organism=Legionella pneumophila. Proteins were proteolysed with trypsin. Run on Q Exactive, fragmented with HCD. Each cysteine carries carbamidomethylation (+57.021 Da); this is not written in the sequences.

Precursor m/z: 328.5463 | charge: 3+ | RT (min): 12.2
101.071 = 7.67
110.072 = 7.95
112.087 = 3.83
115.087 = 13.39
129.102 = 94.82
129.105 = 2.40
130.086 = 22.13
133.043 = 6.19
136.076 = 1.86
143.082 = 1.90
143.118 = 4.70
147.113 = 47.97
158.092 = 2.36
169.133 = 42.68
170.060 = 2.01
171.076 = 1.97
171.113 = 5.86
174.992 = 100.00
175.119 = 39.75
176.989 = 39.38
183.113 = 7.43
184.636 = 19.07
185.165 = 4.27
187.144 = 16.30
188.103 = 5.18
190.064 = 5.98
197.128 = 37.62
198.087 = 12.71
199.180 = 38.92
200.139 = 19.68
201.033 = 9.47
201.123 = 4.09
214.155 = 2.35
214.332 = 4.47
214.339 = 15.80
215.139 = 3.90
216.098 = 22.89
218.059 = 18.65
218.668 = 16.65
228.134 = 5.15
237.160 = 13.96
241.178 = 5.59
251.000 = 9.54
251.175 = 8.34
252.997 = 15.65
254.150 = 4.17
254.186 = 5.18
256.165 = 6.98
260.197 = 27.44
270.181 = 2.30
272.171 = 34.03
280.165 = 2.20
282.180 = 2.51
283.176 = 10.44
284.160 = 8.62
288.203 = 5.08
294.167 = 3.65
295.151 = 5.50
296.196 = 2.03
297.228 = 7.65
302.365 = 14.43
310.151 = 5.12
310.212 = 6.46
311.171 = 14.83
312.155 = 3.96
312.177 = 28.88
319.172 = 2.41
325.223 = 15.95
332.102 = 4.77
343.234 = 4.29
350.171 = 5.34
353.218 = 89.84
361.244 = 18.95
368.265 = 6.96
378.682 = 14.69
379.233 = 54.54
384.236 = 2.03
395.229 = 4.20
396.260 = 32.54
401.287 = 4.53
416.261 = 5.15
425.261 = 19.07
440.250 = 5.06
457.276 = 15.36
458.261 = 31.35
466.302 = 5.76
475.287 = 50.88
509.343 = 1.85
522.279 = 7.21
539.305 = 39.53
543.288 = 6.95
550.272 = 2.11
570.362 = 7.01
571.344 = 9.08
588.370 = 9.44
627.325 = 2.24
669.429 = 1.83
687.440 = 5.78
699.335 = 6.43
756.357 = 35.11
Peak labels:
147.113 → y1 +K
260.197 → y2 +I
361.244 → y3 +T
475.287 → y4 +N
588.370 → y5 +I
687.440 → y6 +V
200.139 → b2 +AK
396.260 → b4 +PV
509.343 → b5 +I
129.102 → y1-H2O
130.086 → y1-NH3
343.234 → y3-H2O
457.276 → y4-H2O
458.261 → y4-NH3
570.362 → y5-H2O
571.344 → y5-NH3
669.429 → y6-H2O
384.236 → y7-NH3^2
183.113 → b2-NH3
280.165 → b3-NH3
379.233 → b4-NH3
368.265 → a4
310.212 → internal-PVI
325.223 → internal-KPV
Candidate: AKPVINTIK
Match confidence: 99%
Runners-up: -
PTMs: none
Share of listed intensity explained: 33%
Cleavages seen: 7 of 8
Termini: one end was not made by the enzyme